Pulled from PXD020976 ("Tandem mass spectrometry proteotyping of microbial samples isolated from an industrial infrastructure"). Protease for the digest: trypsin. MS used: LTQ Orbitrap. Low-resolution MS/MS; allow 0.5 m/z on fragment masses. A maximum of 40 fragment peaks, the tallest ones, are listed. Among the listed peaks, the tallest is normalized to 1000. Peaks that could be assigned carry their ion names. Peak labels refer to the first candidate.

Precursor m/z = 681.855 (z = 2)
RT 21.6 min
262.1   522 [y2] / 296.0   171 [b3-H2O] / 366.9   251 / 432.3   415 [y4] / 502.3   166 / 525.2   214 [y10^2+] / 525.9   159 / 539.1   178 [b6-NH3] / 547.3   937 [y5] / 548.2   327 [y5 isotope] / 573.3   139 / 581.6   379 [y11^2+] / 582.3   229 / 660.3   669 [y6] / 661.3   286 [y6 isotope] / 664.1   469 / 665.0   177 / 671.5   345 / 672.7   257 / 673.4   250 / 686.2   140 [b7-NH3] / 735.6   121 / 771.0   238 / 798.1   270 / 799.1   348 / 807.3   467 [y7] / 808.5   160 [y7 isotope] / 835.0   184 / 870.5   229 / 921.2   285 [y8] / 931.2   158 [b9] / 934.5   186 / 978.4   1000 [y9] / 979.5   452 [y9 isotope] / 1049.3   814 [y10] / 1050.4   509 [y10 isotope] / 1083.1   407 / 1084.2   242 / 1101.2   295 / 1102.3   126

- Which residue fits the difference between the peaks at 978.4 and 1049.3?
  The two peaks differ by 70.9; this matches alanine (A), residue mass 71.0.

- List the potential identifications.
  - EAIAGNFIDGLSR (confident)

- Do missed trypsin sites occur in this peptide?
  No missed sites.

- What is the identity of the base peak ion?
  Identity of m/z 978.4: y9 - the last 9 residues (GNFIDGLSR), charge 1+.

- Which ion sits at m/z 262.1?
  Peak m/z 262.1 -> y2: the last 2 residues (SR), charge 1+.